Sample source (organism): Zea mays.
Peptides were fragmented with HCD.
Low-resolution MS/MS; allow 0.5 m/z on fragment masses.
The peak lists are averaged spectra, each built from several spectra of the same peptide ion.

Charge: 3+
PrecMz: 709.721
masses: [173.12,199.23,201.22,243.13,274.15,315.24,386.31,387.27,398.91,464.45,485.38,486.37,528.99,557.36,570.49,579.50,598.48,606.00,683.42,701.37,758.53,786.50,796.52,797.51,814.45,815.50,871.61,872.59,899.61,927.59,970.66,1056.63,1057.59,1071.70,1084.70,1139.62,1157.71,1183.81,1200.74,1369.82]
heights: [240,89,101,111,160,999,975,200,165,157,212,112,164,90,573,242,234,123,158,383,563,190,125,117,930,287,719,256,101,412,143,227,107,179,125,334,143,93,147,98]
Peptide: QRGEETLLETVLC[Carbamidomethyl]LVAPAK
Confidence: 0.99
Theoretical neutral mass: 2126.1405 Da; Share of listed intensity explained: 88%
Ion assignments: 201.22 = y2-NH3, 243.13 = y5(2+), 315.24 = y3, 386.31 = y4, 387.27 = y4 isotope, 464.45 = b8(2+), 485.38 = y5, 528.99 = b9(2+), 570.49 = b10-H2O(2+), 579.50 = b10(2+), 598.48 = y6, 683.42 = b6-H2O, 701.37 = b6, 758.53 = y7, 786.50 = a7, 796.52 = b7-H2O, 814.45 = b7, 815.50 = b7 isotope, 871.61 = y8, 872.59 = y8 isotope, 899.61 = a8, 927.59 = b8, 970.66 = y9, 1056.63 = b9, 1057.59 = b9 isotope, 1071.70 = y10, 1139.62 = b10-H2O, 1157.71 = b10, 1200.74 = y11, 1369.82 = b12